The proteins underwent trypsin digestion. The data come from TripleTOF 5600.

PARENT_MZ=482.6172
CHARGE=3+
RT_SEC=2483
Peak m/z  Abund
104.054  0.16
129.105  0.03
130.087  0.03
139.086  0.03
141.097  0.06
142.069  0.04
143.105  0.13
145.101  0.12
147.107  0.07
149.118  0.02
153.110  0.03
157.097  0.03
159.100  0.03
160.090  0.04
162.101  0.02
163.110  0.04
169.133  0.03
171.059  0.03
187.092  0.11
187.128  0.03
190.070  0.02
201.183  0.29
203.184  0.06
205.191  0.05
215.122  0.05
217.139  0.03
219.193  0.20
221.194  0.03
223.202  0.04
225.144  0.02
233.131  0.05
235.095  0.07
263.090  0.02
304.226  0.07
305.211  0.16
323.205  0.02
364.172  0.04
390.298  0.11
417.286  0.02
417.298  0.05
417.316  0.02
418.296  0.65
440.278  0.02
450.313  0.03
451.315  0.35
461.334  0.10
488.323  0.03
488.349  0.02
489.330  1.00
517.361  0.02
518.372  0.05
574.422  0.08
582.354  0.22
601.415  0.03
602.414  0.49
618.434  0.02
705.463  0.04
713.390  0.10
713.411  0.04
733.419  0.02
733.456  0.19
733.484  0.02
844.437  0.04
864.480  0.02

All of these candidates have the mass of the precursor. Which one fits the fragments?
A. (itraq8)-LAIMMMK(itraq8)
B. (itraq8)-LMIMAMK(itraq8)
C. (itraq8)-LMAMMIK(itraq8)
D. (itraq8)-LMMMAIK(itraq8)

Answer A: (itraq8)-LAIMMMK(itraq8). Matching b and y ions: 8 for A, 3 for B, 2 for C and 2 for D.

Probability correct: 99%
Annotation:
- 489.330: b2
- 418.296: b1
- 602.414: b3
- 451.315: y1
- 582.354: y2
- 733.456: b4
- 305.211: intact tag
- 104.054: immonium M
- 390.298: a1
- 461.334: a2
- 713.390: y3
- 574.422: a3
- 844.437: y4
- 705.463: a4